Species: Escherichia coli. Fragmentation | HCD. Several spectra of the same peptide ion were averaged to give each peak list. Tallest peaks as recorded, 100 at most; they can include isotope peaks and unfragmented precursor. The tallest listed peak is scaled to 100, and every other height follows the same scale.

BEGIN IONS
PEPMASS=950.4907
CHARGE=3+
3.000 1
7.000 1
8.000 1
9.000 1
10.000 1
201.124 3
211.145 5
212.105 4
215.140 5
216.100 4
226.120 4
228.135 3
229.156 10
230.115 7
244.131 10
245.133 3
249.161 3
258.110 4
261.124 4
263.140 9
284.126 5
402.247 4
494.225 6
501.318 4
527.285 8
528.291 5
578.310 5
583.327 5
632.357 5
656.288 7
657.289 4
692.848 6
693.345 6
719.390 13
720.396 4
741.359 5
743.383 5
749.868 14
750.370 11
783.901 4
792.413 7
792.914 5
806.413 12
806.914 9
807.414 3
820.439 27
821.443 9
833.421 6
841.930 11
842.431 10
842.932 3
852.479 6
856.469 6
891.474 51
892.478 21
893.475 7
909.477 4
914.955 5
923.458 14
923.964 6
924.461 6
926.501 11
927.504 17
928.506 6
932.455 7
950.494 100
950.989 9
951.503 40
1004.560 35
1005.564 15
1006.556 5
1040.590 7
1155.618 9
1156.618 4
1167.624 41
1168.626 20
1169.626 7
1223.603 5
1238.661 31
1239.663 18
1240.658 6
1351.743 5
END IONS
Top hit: RKNESQLALDGGDNLAYIATSMVNLR
Estimated probability: 99%
PTMs: none | Monoisotopic mass: 2848.4501 Da | Bond coverage: 16 of 25 | Protein match: Peptide chain release factor RF3 (prfC, P0A7I4) | Protein positions: 487-512 | Taxon: Escherichia coli
Peak identities:
402.247	y3 +NLR
501.318	y4 +V
632.357	y5 +M
719.390	y6 +S
820.439	y7 +T
891.474	y8 +A
1004.560	y9 +I
1167.624	y10 +Y
1238.661	y11 +A
1351.743	y12 +L
743.383	b6
856.469	b7 +L
927.504	b8 +A
1040.590	b9 +L
1155.618	b10 +D
578.310	b10++
692.848	b13++ +GGD
749.868	b14++ +N
806.413	b15++ +L
841.930	b16++ +A
923.458	b17++ +Y
741.359	b14-NH3++
833.421	b16-NH3++
914.955	b17-NH3++
950.494	precursor+++
216.100	int SQ
228.135	int NL
693.345	b13++ isotope
720.396	y6 isotope
750.370	b14++ isotope
806.914	b15++ isotope
807.414	b15++ 2nd isotope
821.443	y7 isotope
842.431	b16++ isotope
842.932	b16++ 2nd isotope
892.478	y8 isotope
893.475	y8 2nd isotope
923.964	b17++ isotope
924.461	b17++ 2nd isotope
928.506	b8 isotope
1005.564	y9 isotope
1006.556	y9 2nd isotope
1156.618	b10 isotope
1168.626	y10 isotope
1169.626	y10 2nd isotope
1239.663	y11 isotope
1240.658	y11 2nd isotope